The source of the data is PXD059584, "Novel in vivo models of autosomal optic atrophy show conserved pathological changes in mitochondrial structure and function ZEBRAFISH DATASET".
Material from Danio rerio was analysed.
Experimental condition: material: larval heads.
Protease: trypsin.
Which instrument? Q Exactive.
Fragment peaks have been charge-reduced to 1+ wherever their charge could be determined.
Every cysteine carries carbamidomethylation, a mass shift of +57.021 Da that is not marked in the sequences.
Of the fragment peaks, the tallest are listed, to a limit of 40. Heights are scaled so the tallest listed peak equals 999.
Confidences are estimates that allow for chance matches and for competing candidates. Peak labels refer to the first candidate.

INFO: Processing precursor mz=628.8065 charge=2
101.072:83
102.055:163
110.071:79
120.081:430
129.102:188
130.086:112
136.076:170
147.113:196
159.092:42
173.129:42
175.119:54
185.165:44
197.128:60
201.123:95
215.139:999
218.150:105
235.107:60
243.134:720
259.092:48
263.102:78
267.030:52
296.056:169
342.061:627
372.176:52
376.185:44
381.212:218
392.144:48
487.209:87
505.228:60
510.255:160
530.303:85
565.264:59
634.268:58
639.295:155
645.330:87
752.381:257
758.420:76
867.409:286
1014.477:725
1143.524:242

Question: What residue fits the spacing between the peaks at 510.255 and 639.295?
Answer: The difference is 129.040, which corresponds to glutamate (E), residue mass 129.043.

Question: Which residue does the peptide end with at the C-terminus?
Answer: K (lysine).

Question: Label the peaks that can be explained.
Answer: 147.11 [y_1+], 218.15 [y_2+], 381.21 [y_3+], 510.26 [y_4+], 639.30 [y_5+], 752.38 [y_6+], 867.41 [y_7+], 1014.48 [y_8+], 1143.52 [y_9+], 243.13 [b_2+], 505.23 [b_4+], 129.10 [y_1-H2O+], 130.09 [y_1-NH3+], 201.12 [y_2-NH3+], 215.14 [a_2+], 235.11 [int YA], 259.09 [int EE], 263.10 [int FD], 372.18 [int LEE], 376.19 [int FDL], 392.14 [int EFD], 102.06 [imm. E], 120.08 [imm. F], 136.08 [imm. Y]

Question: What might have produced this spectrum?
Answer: IEFDLEEYAK, probability 0.99

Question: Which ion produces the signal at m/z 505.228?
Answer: The m/z 505.228 peak is b_4+, meaning the first 4 residues (IEFD), charge 1+.

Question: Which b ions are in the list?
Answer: b2 and b4.

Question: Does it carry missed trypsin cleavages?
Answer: Zero.